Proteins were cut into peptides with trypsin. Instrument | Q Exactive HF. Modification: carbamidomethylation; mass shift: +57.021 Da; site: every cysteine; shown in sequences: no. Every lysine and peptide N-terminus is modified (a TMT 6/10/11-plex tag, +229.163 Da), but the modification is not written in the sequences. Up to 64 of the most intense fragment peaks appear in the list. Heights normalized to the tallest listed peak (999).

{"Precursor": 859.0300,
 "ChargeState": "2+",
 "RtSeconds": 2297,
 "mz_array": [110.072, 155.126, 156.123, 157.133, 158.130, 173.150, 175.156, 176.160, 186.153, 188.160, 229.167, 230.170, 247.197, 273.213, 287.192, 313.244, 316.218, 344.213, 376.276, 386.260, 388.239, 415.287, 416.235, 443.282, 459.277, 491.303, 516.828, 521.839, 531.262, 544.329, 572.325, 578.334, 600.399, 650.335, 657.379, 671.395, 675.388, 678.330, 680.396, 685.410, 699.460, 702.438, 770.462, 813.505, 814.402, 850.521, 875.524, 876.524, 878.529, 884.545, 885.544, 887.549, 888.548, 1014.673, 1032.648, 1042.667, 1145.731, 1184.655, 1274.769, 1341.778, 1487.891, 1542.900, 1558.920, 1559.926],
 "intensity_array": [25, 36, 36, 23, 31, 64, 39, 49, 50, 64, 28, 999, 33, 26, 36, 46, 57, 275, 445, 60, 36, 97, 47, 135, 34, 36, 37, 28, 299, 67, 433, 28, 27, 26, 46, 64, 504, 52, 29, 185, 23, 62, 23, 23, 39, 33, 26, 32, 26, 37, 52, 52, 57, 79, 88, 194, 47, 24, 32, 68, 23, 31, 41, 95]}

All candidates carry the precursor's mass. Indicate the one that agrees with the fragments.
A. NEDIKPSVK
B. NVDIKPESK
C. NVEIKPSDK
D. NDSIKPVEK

Candidate C. b and y ion matches: 5 for A, 6 for B, 16 for C and 4 for D.

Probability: 0.99
Fragment matches:
230.170 intact tag
316.218 a1
344.213 b1
376.276 y1
415.287 a2
443.282 b2
491.303 y2
516.828 y5^2
521.839 b5^2
544.329 a3
572.325 b3
578.334 y3
657.379 y4-18
671.395 b8^2
675.388 y4
685.410 b4
699.460 internal-VEIK
850.521 precursor-17^2
1014.673 a5
1032.648 y5
1042.667 b5
1145.731 y6
1274.769 y7
1341.778 b8